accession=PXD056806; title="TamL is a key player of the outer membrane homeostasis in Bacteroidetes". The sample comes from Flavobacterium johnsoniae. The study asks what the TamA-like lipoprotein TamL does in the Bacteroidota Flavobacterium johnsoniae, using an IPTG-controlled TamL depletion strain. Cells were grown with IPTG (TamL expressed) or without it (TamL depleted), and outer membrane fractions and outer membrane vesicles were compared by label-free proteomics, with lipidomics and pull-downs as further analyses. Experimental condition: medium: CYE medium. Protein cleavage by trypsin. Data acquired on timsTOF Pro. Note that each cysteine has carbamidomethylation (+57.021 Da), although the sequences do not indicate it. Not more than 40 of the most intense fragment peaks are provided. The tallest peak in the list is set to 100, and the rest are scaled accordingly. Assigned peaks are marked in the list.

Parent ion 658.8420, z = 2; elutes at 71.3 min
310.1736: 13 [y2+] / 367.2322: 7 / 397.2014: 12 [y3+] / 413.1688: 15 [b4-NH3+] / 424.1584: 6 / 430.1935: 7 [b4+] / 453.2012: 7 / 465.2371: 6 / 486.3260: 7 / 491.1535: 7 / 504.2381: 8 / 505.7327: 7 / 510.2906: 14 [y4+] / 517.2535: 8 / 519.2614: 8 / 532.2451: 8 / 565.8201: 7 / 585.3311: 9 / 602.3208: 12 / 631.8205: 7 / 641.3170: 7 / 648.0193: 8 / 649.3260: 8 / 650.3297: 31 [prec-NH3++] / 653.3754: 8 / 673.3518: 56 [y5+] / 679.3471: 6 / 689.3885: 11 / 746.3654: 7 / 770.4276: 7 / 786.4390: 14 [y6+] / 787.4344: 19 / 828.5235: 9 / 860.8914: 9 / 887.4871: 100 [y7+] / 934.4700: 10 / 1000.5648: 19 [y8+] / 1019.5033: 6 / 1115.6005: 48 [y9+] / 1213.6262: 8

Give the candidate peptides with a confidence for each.
NSN(+0.98)LTLYLSYK 85% or N(+0.98)SNLTLYLSYK 10%
The peaks do not settle the modification site.

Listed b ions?
b4.

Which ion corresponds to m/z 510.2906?
The annotation at m/z 510.2906 is y4+, which stands for the last 4 residues (LSYK), charge 1+.